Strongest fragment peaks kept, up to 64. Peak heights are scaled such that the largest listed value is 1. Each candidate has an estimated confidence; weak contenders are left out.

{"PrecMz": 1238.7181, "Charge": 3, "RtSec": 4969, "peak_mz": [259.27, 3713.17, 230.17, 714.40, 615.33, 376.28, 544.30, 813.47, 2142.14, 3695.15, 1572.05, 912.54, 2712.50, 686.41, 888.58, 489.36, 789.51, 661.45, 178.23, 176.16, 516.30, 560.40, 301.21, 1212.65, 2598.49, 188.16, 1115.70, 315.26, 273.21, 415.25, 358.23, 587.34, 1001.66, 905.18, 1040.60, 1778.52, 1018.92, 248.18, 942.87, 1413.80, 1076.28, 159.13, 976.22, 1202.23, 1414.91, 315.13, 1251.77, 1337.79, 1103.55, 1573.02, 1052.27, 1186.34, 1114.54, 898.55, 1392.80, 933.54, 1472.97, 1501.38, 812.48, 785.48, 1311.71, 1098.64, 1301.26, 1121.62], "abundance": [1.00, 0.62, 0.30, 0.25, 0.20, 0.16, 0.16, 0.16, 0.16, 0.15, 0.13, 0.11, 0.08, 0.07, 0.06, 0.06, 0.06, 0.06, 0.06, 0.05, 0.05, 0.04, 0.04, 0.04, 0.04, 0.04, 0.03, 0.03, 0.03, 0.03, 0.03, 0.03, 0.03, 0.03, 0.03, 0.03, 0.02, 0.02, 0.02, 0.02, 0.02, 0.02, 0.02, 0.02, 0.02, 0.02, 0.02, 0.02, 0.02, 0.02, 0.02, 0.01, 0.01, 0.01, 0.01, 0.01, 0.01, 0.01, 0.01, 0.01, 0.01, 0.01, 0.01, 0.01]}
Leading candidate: [TMT6plex]-AGGEAVVVQGDVTK[TMT6plex]EEDVK[TMT6plex]NIVQTAIK[TMT6plex] - 99%
Chemical formula: C152[13C]16H285N37[15N]4O51
Monoisotopic mass: 3713.1386 Da
Explained intensity: 47%
Cleavages seen: 21 of 26
Protein match: Glucose 1-dehydrogenase (gdh, P12310)
Residues: 55-81
Measured neutral mass: 3713.132 Da
Residues the ladder does not order: G10-D11, T13-D17
Ion assignments:
376.28: y1
489.36: y2
560.40: y3
661.45: y4
789.51: y5
888.58: y6
1001.66: y7
1115.70: y8
1472.97: y9
1572.05: y10
1202.23: y15++
1251.77: y16++
1337.79: y18++
301.21: b1
358.23: b2
415.25: b3
544.30: b4
615.33: b5
714.40: b6
813.47: b7
912.54: b8
1040.60: b9
1212.65: b11
1311.71: b12
1413.80: b21++
1392.80: y19-H2O++
273.21: a1
516.30: a4
587.34: a5
686.41: a6
785.48: a7
315.13: internal-GGEA
230.17: tag ion

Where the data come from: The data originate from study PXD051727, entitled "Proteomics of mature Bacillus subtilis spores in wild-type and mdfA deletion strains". The sample under study is from Bacillus subtilis PY79. Sample conditions: strain: PY79; material: mature spores; extract: high pH reversed-phase peptide fraction; fraction: 5. Enzyme: trypsin. The data come from Orbitrap Fusion.